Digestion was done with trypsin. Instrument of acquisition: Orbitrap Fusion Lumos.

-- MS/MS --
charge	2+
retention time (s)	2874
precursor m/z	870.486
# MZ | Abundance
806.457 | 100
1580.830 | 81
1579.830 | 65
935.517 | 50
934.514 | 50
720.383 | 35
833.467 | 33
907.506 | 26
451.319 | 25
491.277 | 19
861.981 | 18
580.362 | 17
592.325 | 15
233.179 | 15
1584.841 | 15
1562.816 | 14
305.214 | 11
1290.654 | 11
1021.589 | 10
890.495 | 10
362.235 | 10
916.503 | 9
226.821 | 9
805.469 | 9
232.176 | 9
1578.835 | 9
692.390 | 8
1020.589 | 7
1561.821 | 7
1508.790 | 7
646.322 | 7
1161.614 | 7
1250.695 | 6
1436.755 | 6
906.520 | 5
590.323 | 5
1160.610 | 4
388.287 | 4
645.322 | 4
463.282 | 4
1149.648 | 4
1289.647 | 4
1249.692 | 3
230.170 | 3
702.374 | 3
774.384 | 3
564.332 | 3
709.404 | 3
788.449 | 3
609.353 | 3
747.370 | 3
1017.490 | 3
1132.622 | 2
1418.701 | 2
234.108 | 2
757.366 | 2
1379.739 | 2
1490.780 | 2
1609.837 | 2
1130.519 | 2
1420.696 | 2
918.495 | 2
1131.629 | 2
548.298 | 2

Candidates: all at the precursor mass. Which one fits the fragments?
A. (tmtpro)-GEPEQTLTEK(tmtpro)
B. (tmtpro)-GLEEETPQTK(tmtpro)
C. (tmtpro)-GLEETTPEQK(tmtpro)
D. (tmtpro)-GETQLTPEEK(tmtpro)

D; (tmtpro)-GETQLTPEEK(tmtpro).

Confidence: firm
Peaks accounted for: 305.214 (cleaved tag), 362.235 (b1), 451.319 (y1), 463.282 (a2), 491.277 (b2), 564.332 (a3), 580.362 (y2), 592.325 (b3), 692.390 (a4), 702.374 (b4-H2O), 709.404 (y3), 720.383 (b4), 788.449 (y4-H2O), 805.469 (a5), 806.457 (y4), 833.467 (b5), 906.520 (a6), 907.506 (y5), 916.503 (b6-H2O), 934.514 (b6), 935.517 (b6 M+1), 1020.589 (y6), 1131.629 (y7-NH3), 1132.622 (a8), 1160.610 (b8), 1249.692 (y8), 1289.647 (b9)